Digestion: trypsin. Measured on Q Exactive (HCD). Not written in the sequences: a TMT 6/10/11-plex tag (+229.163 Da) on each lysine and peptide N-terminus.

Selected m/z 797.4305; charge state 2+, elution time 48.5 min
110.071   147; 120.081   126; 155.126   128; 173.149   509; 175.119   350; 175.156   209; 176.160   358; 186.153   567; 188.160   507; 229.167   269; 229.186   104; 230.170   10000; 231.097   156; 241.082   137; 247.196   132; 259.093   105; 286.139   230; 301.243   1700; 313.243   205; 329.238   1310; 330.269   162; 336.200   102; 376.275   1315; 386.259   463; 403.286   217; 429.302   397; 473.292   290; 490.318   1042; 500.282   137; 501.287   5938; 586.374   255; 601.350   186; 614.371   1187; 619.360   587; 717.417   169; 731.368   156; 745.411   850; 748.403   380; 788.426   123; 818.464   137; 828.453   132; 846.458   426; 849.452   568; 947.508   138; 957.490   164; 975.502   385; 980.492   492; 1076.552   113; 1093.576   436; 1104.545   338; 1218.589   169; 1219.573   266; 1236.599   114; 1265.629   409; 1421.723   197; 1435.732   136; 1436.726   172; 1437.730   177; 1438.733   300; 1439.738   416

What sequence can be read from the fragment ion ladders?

Given a precursor m/z of 797.4305 and a charge of 2+, the neutral mass equals 1592.846 Da.

y series, read from the C-terminus, beginning at water plus a proton (19.018):
y1 376.275: +357.257 = K(+229.16)
y2 490.318: +114.043 = N
y3 619.360: +129.042 = E
y4 748.403: +129.043 = E
y5 849.452: +101.049 = T
y6 980.492: +131.040 = M
y7 1093.576: +113.084 = L/I
y9 1265.629: +172.053 = tentatively D + G, order unknown
The gap from the last y ion to the whole peptide (MH+) is 328.22, which corresponds to V with the terminal +229.16

b-ion series, N-terminus onward, starting at 1.007 (a proton):
b1 329.238: +328.231 = V with the terminal +229.16
b2 386.259: +57.021 = G
b3 501.287: +115.028 = D
b4 614.371: +113.084 = L/I
b5 745.411: +131.040 = M
b6 846.458: +101.047 = T
b7 975.502: +129.044 = E
b8 1104.545: +129.043 = E
b9 1218.589: +114.044 = N
Remaining mass between the last b ion and MH+ - H2O: 357.25 = K(+229.16)

Peptide: VGDIMTEENK | calculated mass: 1592.849 Da. The steps do not tell L from I, so the letters chosen there are not shown by the ladders.

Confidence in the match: 0.99
Annotated peaks: {"tag ion": 230.170, "b3": 501.287, "a1": 301.243, "y1": 376.275, "b1": 329.238, "b4": 614.371, "y2": 490.318, "b5": 745.411, "y3": 619.360, "y5": 849.452, "y6": 980.492, "b2": 386.259, "y7": 1093.576, "b6": 846.458, "y9": 1265.629, "b7": 975.502, "y4": 748.403, "b8": 1104.545, "a3": 473.292, "a4": 586.374, "GDI internal": 286.139, "y3-H2O": 601.350, "b9": 1218.589, "a5": 717.417, "b7-H2O": 957.490, "TE internal": 231.097, "a7": 947.508, "EE-H2O internal": 241.082, "a6": 818.464, "b6-H2O": 828.453, "precursor-H2O^2": 788.426, "y7-NH3": 1076.552, "EE internal": 259.093}